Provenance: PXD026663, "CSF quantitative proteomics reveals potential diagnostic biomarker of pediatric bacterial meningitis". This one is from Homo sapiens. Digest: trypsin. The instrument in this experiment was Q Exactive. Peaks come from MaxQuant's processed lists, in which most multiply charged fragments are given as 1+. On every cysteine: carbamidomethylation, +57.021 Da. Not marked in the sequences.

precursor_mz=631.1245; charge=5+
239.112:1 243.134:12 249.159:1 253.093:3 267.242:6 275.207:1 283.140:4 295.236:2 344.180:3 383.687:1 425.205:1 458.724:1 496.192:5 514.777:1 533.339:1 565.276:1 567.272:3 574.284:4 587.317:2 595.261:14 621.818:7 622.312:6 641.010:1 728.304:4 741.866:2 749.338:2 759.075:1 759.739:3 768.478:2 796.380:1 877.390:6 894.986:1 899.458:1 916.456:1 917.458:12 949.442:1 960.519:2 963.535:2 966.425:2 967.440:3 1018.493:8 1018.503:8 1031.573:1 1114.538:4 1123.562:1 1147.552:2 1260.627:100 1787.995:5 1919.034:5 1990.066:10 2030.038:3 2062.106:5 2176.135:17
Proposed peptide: DWHGVPGQVDAAMAGRIYISGMAPRPSLAK 90%
Mods: none; Monoisotopic mass: 3150.5855 Da; Mass error: +0.2 ppm; Matched intensity: 25%; Bonds covered: 9 of 29; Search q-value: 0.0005; Protein: Vitronectin (VTN, P04004); Protein positions: 338-367; Species: Homo sapiens
Annotated peaks:
239.112 1 unknown
243.134 12 unknown
249.159 1 y5-H2O++
253.093 3 unknown
267.242 6 unknown
275.207 1 unknown
283.140 4 int PGQ
295.236 2 unknown
344.180 3 unknown
383.687 1 unknown
425.205 1 unknown
458.724 1 unknown
496.192 5 b4
514.777 1 unknown
533.339 1 unknown
565.276 1 unknown
567.272 3 unknown
574.284 4 unknown
587.317 2 unknown
595.261 14 b5
621.818 7 unknown
622.312 6 unknown
641.010 1 unknown
728.304 4 unknown
741.866 2 unknown
749.338 2 b7
759.075 1 y22+++
759.739 3 unknown
768.478 2 y7
796.380 1 unknown
877.390 6 b8
894.986 1 unknown
899.458 1 unknown
916.456 1 unknown
917.458 12 unknown
949.442 1 unknown
960.519 2 unknown
963.535 2 unknown
966.425 2 unknown
967.440 3 unknown
1018.493 8 unknown
1018.503 8 unknown
1031.573 1 unknown
1114.538 4 unknown
1123.562 1 unknown
1147.552 2 unknown
1260.627 100 unknown
1787.995 5 y17
1919.034 5 y18
1990.066 10 y19
2030.038 3 unknown
2062.106 5 unknown
2176.135 17 y21